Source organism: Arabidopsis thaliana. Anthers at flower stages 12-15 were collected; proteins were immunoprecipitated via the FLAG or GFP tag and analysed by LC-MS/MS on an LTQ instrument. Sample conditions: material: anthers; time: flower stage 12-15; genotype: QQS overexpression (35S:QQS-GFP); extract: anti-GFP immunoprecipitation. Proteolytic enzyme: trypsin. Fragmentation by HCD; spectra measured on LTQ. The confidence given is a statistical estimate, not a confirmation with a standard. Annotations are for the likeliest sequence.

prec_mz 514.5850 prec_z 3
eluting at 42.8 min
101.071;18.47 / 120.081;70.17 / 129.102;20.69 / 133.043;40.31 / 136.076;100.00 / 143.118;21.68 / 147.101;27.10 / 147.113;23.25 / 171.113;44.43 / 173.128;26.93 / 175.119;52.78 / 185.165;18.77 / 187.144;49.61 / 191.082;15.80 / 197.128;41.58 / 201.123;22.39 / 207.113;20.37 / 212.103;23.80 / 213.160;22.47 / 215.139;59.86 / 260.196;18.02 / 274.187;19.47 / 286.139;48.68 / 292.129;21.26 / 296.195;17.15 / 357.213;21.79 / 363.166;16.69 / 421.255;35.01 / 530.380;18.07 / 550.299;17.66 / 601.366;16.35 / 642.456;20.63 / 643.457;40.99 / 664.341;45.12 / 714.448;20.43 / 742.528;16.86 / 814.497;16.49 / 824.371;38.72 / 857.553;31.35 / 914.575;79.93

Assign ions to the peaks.
175.119 -> y1, 274.187 -> y2, 421.255 -> y3, 550.299 -> y4, 664.341 -> y5, 824.371 -> y6, 215.139 -> a2, 363.166 -> int AYQ, 101.071 -> imm(Q), 120.081 -> imm(F), 133.043 -> imm(C(cam)), 136.076 -> imm(Y)

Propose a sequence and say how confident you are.
  ELAYQIC[Carbamidomethyl]NEFVR, 99%

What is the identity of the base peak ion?
The signal at m/z 136.076 corresponds to imm(Y), namely the immonium ion of tyrosine.

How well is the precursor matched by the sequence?
The m/z should be 514.5854 in theory, so the error is -0.8 ppm.

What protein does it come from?
DEAD-box ATP-dependent RNA helicase 56 (RH56, Q9LFN6), residues 125 to 136; the same sequence is also encoded elsewhere (other genes: 5).